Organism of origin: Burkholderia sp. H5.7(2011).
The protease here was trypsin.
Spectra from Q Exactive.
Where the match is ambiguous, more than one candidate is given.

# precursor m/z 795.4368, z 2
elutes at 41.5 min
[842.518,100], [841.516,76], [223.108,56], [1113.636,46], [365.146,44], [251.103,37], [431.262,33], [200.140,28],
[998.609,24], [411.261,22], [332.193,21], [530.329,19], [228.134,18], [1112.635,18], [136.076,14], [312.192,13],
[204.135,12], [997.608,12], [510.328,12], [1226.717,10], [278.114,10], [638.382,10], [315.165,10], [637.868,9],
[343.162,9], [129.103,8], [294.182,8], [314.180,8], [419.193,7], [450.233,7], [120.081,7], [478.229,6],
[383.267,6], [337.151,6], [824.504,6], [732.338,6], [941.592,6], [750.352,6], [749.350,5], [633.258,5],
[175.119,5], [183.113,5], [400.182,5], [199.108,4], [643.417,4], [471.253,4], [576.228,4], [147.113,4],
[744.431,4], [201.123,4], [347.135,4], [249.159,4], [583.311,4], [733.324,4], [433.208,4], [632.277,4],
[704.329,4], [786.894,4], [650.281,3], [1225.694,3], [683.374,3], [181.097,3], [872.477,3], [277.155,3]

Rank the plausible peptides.
SYNIDGVPTIVVQGK
Probability: 99%

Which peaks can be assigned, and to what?
ion	m/z
y1	147.113
y2	204.135
y3	332.193
y4	431.262
y5	530.329
y6	643.417
y8	841.516
y10	997.608
y11	1112.635
b2	251.103
b3	365.146
b4	478.229
b6	650.281
b7	749.350
y1-H2O	129.103
y3-H2O	314.180
y3-NH3	315.165
b3-H2O	347.135
b5-NH3	576.228
b6-H2O	632.277
b6-NH3	633.258
a2	223.108
a3	337.151
a4	450.233
internal PT-H2O	181.097
internal PT	199.108
internal NI-CO	200.140
internal NI	228.134
internal YN	278.114
internal PTI-H2O	294.182
internal PTI	312.192
internal NID	343.162
internal NIDG	400.182
internal VPTI	411.261
internal PTIVV	510.328
immonium Y	136.076

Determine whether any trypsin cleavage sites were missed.
No.

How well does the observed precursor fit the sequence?
The theoretical m/z is 795.4303, which gives an error of +8.2 ppm.

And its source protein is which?
Thiol:disulfide interchange protein (WJ68_31465, A0ABD4EAV4, Burkholderia ubonensis), residues 168 to 182 (not unique: other genes encoding it, 4).

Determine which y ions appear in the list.
y1, y2, y3, y4, y5, y6, y8, y10 and y11.